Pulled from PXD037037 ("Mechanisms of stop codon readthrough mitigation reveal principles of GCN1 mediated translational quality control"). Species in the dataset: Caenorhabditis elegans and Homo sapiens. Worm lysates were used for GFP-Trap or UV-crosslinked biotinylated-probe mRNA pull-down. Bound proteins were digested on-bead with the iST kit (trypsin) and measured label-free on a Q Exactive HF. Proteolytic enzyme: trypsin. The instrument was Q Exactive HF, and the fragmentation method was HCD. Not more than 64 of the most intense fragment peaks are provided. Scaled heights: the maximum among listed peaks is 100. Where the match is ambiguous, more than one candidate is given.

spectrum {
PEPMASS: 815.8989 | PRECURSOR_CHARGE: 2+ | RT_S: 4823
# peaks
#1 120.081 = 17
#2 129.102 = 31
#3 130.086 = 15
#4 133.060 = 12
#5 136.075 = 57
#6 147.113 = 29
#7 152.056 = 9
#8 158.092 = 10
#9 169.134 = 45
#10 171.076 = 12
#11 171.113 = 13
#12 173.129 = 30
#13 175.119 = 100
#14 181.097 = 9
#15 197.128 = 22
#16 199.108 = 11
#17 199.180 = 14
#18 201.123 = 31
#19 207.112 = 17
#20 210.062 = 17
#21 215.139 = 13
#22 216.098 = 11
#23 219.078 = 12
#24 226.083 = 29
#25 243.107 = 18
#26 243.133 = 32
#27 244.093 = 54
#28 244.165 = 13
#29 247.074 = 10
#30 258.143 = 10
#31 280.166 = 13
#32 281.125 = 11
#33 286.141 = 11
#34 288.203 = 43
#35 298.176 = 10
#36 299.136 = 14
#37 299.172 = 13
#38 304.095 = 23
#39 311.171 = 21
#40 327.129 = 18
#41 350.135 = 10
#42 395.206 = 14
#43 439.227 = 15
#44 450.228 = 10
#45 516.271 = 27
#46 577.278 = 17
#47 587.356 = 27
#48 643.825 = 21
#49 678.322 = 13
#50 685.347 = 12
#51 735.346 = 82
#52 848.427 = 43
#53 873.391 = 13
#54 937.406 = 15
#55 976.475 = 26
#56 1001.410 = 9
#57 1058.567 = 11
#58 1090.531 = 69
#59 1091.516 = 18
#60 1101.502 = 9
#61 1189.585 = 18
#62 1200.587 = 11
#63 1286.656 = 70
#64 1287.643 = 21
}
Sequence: ENTPVNQLGTC(+57.02)EIR
Est. probability: 0.99
Not ruled out: n/a
Mods: carbamidomethylation on C11 | Formula: C66H111N21O25S | Cleavages seen: 11 of 13 | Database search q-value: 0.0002 | Taxon: Caenorhabditis elegans | Order taken from the database: E1-N2, C11-E12
Peak assignments: 158.09 is y1-NH3; 169.13 is PV-CO internal; 171.11 is LG internal; 175.12 is y1; 181.10 is TP-H2O internal; 197.13 is PV internal; 199.11 is TP internal; 215.14 is EI-CO internal; 216.10 is a2; 226.08 is b2-H2O; 243.11 is NQ internal; 243.13 is EI internal; 244.09 is b2; 280.17 is TPV-H2O internal; 288.20 is y2; 298.18 is TPV internal; 299.17 is QLG internal; 311.17 is PVN internal; 327.13 is b3-H2O; 439.23 is PVNQ internal; 577.28 is y4; 643.83 is y11++; 678.32 is y5; 685.35 is y12-H2O++; 735.35 is y6; 848.43 is y7; 976.48 is y8; 1090.53 is y9; 1189.59 is y10; 1286.66 is y11